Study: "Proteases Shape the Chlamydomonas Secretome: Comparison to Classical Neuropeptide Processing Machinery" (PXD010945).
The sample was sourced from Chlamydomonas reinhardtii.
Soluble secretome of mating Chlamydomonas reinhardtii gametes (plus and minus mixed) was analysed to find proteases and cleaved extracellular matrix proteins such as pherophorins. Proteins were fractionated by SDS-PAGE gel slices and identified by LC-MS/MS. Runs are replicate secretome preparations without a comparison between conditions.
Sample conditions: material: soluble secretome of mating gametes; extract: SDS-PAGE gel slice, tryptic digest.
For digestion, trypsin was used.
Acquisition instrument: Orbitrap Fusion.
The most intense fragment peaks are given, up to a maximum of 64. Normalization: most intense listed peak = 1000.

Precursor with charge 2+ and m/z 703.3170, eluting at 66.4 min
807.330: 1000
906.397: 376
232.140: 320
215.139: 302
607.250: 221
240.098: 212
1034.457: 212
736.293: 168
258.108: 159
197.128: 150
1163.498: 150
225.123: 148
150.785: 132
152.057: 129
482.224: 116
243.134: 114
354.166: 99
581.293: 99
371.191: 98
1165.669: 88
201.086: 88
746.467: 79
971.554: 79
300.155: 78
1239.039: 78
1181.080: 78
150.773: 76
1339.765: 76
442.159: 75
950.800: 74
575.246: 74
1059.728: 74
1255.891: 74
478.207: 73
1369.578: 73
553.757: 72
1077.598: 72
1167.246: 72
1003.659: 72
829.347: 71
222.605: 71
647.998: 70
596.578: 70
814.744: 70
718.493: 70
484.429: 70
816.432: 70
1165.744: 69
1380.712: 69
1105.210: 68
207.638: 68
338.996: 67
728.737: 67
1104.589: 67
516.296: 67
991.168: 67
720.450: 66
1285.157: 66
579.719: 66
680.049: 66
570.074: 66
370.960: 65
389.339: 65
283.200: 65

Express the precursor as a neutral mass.
1404.619 Da, from (m/z − 1.00728) × 2.

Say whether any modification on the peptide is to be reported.
No, there is none to report.

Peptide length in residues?
A total of 12 residues.

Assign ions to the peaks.
| m/z | ion |
|---|---|
| 232.140 | y2 +GR |
| 478.207 | y4 +MD |
| 607.250 | y5 +E |
| 736.293 | y6 +E |
| 807.330 | y7 +A |
| 906.397 | y8 +V |
| 1034.457 | y9 +Q |
| 1163.498 | y10 +E |
| 243.134 | b2 +EL |
| 225.123 | b2-18 |
| 354.166 | b3-18 |
| 482.224 | b4-18 |
| 581.293 | b5-18 |
| 215.139 | a2 |
| 201.086 | int. AE |
| 240.098 | int. EQ-18 |
| 258.108 | int. EQ |
| 300.155 | int. VAE |
| 371.191 | int. LEQ |

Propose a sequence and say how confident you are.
{"ELEQVAEEMDGR": 0.99}

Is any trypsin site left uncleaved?
Missed cleavages: none.